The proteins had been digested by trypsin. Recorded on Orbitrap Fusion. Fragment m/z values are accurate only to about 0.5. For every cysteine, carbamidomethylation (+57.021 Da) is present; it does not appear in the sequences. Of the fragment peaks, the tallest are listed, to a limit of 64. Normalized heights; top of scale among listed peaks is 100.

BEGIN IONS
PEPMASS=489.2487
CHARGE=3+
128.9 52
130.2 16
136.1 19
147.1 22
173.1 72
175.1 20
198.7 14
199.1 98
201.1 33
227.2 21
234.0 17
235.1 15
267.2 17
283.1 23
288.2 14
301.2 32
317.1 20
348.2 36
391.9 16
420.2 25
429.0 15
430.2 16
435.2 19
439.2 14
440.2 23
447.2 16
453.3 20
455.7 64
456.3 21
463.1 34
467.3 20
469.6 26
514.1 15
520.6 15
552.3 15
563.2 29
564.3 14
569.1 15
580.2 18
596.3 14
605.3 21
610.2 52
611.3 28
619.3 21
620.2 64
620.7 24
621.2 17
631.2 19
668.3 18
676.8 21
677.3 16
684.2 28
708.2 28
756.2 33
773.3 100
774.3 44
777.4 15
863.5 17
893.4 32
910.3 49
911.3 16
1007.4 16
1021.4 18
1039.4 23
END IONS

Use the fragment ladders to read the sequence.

Precursor (3+) at m/z 489.2487: neutral mass 1464.724 Da.

Here is the y series, read from the C-terminus and starting from water plus a proton (19.018):
y1 147.1: +128.1 = K/Q
y2 234.0: +86.9 = S
y3 348.2: +114.2 = N
y4 463.1: +114.9 = D
y5 610.2: +147.1 = F
y6 773.3: +163.1 = Y
y7 910.3: +137.0 = H
y8 1039.4: +129.1 = E
Delta (MH+ - last y): 426.3 = a gap, left open

Reading, N- to C-terminus: [426.3 Da]EHYFDNS(K/Q) (unresolved stretches are given as masses).

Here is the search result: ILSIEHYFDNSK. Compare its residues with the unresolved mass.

ILSI weighs 426.284, for the gap of 426.3.
Peptide mass: 1464.725 Da (calculated).

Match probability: 0.99
Assignments:
128.9	y1-H2O
136.1	Imm-Y
147.1	y1
199.1	a2
227.2	b2
234.0	y2
348.2	y3
429.0	b7++
455.7	y7++
463.1	y4
520.6	y8++
610.2	y5
611.3	y5 isotope
620.2	y10++
676.8	y11++
773.3	y6
774.3	y6 isotope
910.3	y7
911.3	y7 isotope
1039.4	y8